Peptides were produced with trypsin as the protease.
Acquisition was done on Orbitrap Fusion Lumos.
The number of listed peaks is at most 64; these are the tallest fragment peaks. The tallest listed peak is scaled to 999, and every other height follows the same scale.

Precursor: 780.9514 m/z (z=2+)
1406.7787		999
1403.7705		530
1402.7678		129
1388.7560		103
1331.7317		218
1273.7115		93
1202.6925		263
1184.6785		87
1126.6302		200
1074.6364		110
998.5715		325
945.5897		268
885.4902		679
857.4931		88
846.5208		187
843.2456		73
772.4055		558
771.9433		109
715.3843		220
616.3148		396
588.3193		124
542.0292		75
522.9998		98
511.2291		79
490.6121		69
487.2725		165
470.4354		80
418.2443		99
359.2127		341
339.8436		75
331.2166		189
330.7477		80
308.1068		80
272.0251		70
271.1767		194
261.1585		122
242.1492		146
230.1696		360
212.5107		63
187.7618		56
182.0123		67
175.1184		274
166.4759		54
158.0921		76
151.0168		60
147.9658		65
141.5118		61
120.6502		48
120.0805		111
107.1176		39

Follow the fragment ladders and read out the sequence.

The precursor is at m/z 780.9514, its charge is 2+, and its neutral mass is 1559.888 Da.

The y ions, taken from the C-terminus, build up from water plus a proton (19.018):
y1 175.1184: +156.1006 = R
y ion 846.5208: +671.4024 = an unresolved gap
y ion 945.5897: +99.0689 = V
y ion 1074.6364: +129.0467 = E
y ion 1202.6925: +128.0561 = Q
From the last y ion to the intact peptide (MH+): 358.20 = E with the terminal +229.16

From a start of one proton (1.007), the b ions read from the N-terminal end:
b1 359.2127: +358.2054 = E with the terminal +229.16
b2 487.2725: +128.0598 = Q
b3 616.3148: +129.0423 = E
b4 715.3843: +99.0695 = V
b5 772.4055: +57.0212 = G
b6 885.4902: +113.0847 = L/I
b7 998.5715: +113.0813 = L/I
b8 1126.6302: +128.0587 = Q
b9 1273.7115: +147.0813 = F
Whole peptide (MH+, less water) minus the last b ion: 269.17 = a gap that fits L/I + R (order open)

Joining the ladders at b 1273.7115 and y 175.1184: 113.07 = L/I

So the match is (+229.16)-EQEVGLLQFLR, and its mass works out to 1559.887 Da. The masses do not tell L from I, so that choice is not read from the ladders.

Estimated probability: 0.99
Peaks accounted for: 175.1184 y1; 846.5208 y7; 945.5897 y8; 1074.6364 y9; 1202.6925 y10; 359.2127 b1; 487.2725 b2; 616.3148 b3; 715.3843 b4; 772.4055 b5; 885.4902 b6; 998.5715 b7; 1126.6302 b8; 1273.7115 b9; 158.0921 y1-NH3; 271.1767 y2-NH3; 418.2443 y3-NH3; 1184.6785 y10-H2O; 331.2166 a1; 588.3193 a3; 857.4931 a6; 771.9433 precursor-H2O++; 242.1492 int(LQ); 261.1585 int(FL); 120.0805 immonium F; 230.1696 tag ion